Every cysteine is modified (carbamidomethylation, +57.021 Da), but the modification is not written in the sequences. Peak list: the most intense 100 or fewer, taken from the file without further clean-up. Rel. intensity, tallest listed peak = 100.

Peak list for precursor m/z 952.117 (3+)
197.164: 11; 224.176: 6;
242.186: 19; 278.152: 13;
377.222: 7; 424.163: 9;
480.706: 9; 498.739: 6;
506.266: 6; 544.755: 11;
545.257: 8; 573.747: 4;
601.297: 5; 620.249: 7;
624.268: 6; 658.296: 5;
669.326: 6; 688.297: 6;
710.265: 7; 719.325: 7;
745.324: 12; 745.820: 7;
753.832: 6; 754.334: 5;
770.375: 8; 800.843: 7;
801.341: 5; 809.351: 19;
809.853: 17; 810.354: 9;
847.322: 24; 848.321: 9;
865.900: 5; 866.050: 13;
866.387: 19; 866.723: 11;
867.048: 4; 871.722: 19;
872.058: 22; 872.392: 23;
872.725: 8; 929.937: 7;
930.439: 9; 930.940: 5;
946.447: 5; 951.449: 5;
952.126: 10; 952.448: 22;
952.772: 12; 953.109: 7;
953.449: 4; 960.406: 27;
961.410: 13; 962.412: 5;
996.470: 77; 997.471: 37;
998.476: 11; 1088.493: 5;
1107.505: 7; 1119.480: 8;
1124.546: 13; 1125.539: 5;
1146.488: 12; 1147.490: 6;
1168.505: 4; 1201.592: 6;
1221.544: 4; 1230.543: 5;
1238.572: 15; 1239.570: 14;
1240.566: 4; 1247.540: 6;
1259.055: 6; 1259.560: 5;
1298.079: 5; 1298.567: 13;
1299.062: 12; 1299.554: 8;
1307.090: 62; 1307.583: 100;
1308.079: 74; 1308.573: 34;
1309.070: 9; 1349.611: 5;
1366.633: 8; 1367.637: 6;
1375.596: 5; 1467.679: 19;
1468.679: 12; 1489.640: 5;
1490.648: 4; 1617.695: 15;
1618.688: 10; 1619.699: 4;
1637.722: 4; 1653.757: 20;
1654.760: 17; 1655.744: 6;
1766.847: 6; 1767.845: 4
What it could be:
1) KIPGTCMYHIWTQNQPETYEVMK (prob. 99%)
Modifications: only the fixed ones | Formula: C127H192N32O37S3 | Calculated monoisotopic mass: 2853.3288 Da | Bonds covered: 13 of 22 | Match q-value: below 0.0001 | Organism: Nezara viridula
Assignments:
224.176	b(2)-18
242.186	b(2)
278.152	y(2)
377.222	y(3)
498.739	y(8)^2+
506.266	y(4)
544.755	b(9)^2+
545.257	int(MYHI)
601.297	b(10)^2+
669.326	y(5)
710.265	int(PGTCMY)
719.325	int(PETYEV)
770.375	y(6)
865.900	b(14)^2+
871.722	y(21)^3+
872.058	y(21)^3+ isotope
872.392	y(21)^3+ 2nd isotope
872.725	y(21)^3+ 3rd isotope
929.937	b(15)^2+
930.439	b(15)^2+ isotope
930.940	b(15)^2+ 2nd isotope
946.447	p-17^3+
996.470	y(8)
997.471	y(8) isotope
998.476	y(8) 2nd isotope
1088.493	b(9)
1107.505	y(9)-17
1124.546	y(9)
1201.592	b(10)
1221.544	y(10)-17
1230.543	b(20)-18^2+
1238.572	y(10)
1239.570	y(10) isotope
1240.566	y(10) 2nd isotope
1298.079	y(21)-18^2+
1298.567	y(21)-17^2+
1299.062	y(21)-17^2+ isotope
1299.554	y(21)-17^2+ 2nd isotope
1307.090	y(21)^2+
1307.583	y(21)^2+ isotope
1308.079	y(21)^2+ 2nd isotope
1308.573	y(21)^2+ 3rd isotope
1349.611	y(11)-17
1366.633	y(11)
1367.637	y(11) isotope
1467.679	y(12)
1468.679	y(12) isotope
1653.757	y(13)
1654.760	y(13) isotope
1766.847	y(14)
1767.845	y(14) isotope

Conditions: The sample under study is from Nezara viridula. Sample details: material: salivary glands; sex and stage: mature female; extract: soluble protein extract, trypsin digest. The protease here was trypsin. Spectra were acquired on Q Exactive Plus.